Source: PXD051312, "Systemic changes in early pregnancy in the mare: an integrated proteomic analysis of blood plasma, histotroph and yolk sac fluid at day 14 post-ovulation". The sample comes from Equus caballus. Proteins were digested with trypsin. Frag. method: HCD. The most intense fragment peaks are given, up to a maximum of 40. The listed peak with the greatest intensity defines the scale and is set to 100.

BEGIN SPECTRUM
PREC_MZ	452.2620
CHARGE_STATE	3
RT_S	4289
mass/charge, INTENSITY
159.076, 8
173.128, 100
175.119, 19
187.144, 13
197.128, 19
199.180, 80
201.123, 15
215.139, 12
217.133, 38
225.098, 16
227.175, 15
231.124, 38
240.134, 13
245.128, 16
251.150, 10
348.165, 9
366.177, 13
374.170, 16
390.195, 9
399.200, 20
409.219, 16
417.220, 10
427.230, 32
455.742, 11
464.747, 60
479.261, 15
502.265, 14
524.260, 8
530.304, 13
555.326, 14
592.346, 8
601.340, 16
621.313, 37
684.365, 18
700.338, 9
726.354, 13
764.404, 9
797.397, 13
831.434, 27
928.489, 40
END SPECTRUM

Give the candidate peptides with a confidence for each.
{"LLTVPFEKHSAL": "almost certain, 99%"}

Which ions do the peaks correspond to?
{"427.23": "y4", "555.33": "y5", "684.37": "y6", "831.43": "y7", "928.49": "y8", "464.75": "y8(2+)", "227.18": "b2", "409.22": "y4-H2O", "455.74": "y8-H2O(2+)", "199.18": "a2", "374.17": "int(PFE)", "502.27": "int(PFEK)", "726.35": "int(PFEKHS)"}